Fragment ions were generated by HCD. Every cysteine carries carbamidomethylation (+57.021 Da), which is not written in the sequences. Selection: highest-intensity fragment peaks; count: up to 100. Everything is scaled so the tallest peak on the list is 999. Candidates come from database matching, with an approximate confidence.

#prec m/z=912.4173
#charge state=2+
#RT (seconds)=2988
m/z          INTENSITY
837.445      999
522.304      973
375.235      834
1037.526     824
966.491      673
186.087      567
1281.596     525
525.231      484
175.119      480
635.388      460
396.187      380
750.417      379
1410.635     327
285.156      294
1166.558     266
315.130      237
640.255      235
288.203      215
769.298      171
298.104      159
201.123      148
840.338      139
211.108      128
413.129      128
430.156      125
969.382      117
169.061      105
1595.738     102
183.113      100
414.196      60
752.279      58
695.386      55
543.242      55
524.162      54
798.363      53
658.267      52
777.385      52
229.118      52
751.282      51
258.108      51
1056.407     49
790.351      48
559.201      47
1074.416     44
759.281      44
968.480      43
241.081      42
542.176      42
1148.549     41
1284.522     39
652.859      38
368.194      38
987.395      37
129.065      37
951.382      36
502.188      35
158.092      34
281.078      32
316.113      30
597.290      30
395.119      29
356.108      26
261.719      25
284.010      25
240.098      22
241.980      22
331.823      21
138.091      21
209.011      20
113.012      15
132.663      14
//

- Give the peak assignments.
  y1 = 175.119 | y2 = 288.203 | y3 = 375.235 | y4 = 522.304 | y5 = 635.388 | y6 = 750.417 | y7 = 837.445 | y8 = 966.491 | y9 = 1037.526 | y10 = 1166.558 | y11 = 1281.596 | y12 = 1410.635 | y14 = 1595.738 | y14++ = 798.363 | b2 = 229.118 | b4 = 414.196 | b5 = 543.242 | b6 = 658.267 | b9 = 987.395 | b10 = 1074.416 | y1-NH3 = 158.092 | y10-H2O = 1148.549 | b2-H2O = 211.108 | b4-H2O = 396.187 | b5-H2O = 525.231 | b6-H2O = 640.255 | b7-H2O = 769.298 | b8-H2O = 840.338 | b9-H2O = 969.382 | b10-H2O = 1056.407 | b12-H2O = 1284.522 | a2 = 201.123 | internal GQ = 186.087 | internal QE-H2O = 240.098 | internal QE = 258.108 | internal VGQ = 285.156 | internal DEA-H2O = 298.104 | internal GQE = 315.130 | internal DEA = 316.113 | internal GQED = 430.156

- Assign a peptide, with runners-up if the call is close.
  EVGQEDEAESDIFSIR - secure, 99%

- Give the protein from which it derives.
  Complement component 1 Q subcomponent-binding protein, mitochondrial (C1QBP, Q07021), residues 192 to 207.